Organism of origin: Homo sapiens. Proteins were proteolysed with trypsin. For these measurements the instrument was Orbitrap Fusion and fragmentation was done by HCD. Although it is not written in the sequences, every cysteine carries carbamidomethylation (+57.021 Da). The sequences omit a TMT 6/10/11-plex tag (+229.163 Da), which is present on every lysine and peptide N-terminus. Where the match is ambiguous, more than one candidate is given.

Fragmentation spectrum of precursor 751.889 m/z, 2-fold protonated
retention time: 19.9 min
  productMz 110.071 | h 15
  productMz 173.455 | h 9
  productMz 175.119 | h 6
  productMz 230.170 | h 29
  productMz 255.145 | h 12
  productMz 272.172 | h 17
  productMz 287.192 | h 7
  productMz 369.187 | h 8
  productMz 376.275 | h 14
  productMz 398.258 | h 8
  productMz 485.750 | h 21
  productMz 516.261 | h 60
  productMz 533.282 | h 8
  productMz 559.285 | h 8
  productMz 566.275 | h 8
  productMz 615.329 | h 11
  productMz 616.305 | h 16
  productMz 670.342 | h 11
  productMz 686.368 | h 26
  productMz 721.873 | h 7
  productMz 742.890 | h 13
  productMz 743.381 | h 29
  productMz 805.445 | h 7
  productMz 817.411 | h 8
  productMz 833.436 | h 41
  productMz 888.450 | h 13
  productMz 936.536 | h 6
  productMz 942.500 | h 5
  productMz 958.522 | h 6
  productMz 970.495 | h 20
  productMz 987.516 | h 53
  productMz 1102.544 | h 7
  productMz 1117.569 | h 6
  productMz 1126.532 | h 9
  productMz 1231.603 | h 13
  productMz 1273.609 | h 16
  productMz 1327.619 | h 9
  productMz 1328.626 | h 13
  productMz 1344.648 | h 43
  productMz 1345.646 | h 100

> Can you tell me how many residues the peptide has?
It contains 11 residues.

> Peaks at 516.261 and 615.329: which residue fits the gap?
Gap of 99.068 observed, consistent with residue mass 99.068 for valine (V).

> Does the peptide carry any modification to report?
No, none to report.

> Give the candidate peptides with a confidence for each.
1) GNDVAFHFNPR - 99%

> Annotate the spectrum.
imm. H (110.071), y1 (175.119), whole tag (230.170), y2-NH3 (255.145), y2 (272.172), b1 (287.192), y3-NH3 (369.187), b7++ (485.750), b3 (516.261), y4 (533.282), b8++ (559.285), b4 (615.329), b9++ (616.305), y5 (670.342), b5 (686.368), prec-H2O++ (742.890), prec-NH3++ (743.381), a6 (805.445), y6 (817.411), b6 (833.436), y7 (888.450), a7 (942.500), b7 (970.495), y8 (987.516), y9 (1102.544), b8 (1117.569), b9 (1231.603)